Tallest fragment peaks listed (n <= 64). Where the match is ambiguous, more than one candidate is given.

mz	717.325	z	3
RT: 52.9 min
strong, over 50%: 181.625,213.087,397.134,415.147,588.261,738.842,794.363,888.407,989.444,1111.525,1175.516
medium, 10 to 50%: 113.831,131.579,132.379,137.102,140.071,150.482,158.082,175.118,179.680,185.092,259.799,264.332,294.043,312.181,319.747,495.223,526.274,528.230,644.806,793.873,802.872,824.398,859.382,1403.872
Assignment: ETSDLQSTLGETTNM[+15.9949]DVHR
Est. probability: 99%
Mods: oxidation on M15; Chemical formula: C85H140N26O37S; Calculated mass: 2148.9593 Da; Matched intensity: 59%; Backbone bonds with an ion: 9 of 18
Peak assignments:
175.118 → y1
213.087 → b2-H2O
312.181 → y2
415.147 → b4-H2O
495.223 → y8++
526.274 → y4
528.230 → b5-H2O
588.261 → y10++
644.806 → y11++
738.842 → y13++
793.873 → y14-H2O++
794.363 → y14-NH3++
802.872 → y14++
824.398 → y7-CH4SO
888.407 → y7
989.444 → y8
1175.516 → y10

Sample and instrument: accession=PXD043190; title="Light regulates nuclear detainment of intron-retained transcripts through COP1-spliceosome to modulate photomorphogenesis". The biological source of the sample is Arabidopsis thaliana. Conditions of this sample: genotype: DCS2 overexpression (YFP tag); treatment: immunoprecipitation bait DCS2 (YFP tag). The digesting enzyme was trypsin. These are HCD spectra acquired on Orbitrap Fusion.